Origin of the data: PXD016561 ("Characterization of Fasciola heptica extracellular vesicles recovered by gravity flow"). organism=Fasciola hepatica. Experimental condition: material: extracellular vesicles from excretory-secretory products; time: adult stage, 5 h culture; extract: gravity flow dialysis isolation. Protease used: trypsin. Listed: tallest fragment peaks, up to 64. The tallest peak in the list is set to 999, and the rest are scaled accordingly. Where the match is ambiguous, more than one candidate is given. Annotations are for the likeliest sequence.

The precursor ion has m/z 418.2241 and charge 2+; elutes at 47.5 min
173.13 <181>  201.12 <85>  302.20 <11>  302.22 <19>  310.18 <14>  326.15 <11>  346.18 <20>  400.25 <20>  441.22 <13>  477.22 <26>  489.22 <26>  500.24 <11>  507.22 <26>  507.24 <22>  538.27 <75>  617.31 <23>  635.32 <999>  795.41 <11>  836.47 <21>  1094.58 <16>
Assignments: 441.22 = y(3) +MYK | 538.27 = y(4) +P | 635.32 = y(5) +P | 201.12 = b(2) +SL | 173.13 = a(2) | 326.15 = int. PPM | 489.22 = int. PPMY
Hits:
  SLPPMYK (0.90)
Modified residues: none; Formula: C39H62N8O10S; Calculated mass: 834.4310 Da; Intensity explained: 85%; Cleavages seen: 3 of 6; From protein: Retinaldehyde binding protein (D915_003598, A0A2H1CIA4); Organism: Fasciola hepatica; Neutral mass: 834.434 Da; Order taken from the database: S1-L2, M5-K7